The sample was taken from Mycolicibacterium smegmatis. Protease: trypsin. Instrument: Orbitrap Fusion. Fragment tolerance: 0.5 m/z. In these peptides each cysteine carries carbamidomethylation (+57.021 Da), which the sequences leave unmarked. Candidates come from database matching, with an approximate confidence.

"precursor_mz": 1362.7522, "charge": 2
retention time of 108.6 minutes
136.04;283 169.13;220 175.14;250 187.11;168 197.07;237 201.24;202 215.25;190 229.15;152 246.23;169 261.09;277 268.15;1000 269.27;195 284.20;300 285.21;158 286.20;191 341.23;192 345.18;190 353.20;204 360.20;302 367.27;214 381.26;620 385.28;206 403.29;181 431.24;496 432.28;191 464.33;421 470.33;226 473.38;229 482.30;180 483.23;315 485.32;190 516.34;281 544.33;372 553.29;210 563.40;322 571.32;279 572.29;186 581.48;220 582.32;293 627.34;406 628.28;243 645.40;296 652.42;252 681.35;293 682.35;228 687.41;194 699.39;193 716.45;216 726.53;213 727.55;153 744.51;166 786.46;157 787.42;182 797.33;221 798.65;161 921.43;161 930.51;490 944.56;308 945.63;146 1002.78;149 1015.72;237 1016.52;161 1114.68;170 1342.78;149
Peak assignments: 246.23 y2 +VK, 345.18 y3 +V, 473.38 y5 +GA, 687.41 y7 +TL, 944.56 y10 +GEA, 1015.72 y11 +A, 1114.68 y12 +V, 261.09 b2 +YP, 360.20 b3 +V, 431.24 b4 +A, 544.33 b5 +L, 645.40 b6 +T, 744.51 b7 +V, 930.51 b9 +AD, 229.15 y2-NH3, 627.34 b6-H2O, 726.53 b7-H2O, 403.29 a4, 516.34 a5, 716.45 a7, 787.42 a8, 432.28 b4 isotope, 945.63 y10 isotope, 1016.52 y11 isotope
Peptide matches:
#1 YPVALTVADVPWAQVVAGEATLGAVVK, probability 99%
PTMs: none
Calculated monoisotopic mass: 2723.4898 Da
Share of listed intensity explained: 38%
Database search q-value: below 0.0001
Observed mass: 2723.490 Da
Order taken from the database: Y1-P2, A8-D9, V10-V15, G18-A20, T21-L22, G23-A24, V26-K27